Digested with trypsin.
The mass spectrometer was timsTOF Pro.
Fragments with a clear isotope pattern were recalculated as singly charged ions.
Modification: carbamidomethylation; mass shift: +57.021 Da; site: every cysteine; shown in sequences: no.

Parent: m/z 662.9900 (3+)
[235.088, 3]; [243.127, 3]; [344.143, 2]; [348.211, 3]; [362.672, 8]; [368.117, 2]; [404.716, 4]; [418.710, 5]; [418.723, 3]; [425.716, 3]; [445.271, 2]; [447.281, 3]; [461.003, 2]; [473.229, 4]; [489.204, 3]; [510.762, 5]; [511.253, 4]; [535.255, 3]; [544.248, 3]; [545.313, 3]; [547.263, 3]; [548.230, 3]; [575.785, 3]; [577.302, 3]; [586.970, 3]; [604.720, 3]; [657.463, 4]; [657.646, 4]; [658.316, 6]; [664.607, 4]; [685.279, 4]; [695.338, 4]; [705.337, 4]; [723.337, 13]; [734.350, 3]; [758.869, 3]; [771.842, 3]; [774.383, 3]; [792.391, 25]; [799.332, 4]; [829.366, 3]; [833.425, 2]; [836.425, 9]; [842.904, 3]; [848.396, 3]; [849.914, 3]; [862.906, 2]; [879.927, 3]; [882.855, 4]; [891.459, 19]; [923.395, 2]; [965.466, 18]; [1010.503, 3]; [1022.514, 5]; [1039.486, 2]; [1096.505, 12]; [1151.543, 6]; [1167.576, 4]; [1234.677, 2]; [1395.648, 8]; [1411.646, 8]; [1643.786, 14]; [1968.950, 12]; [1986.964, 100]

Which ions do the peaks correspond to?
y5+ 445.271 | y8+ 792.391 | y9+ 891.459 | y11+ 1151.543 | y16++ 879.927 | b6+ 723.337 | b7+ 836.425 | b7++ 418.710 | b8+ 965.466 | b9+ 1096.505 | b12+ 1411.646 | b13++ 771.842 | y8-H2O+ 774.383 | b6-H2O+ 705.337 | b15-NH3++ 848.396 | p+ 1986.964

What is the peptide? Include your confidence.
DLNKDHIEMVESMVAAGK, 99%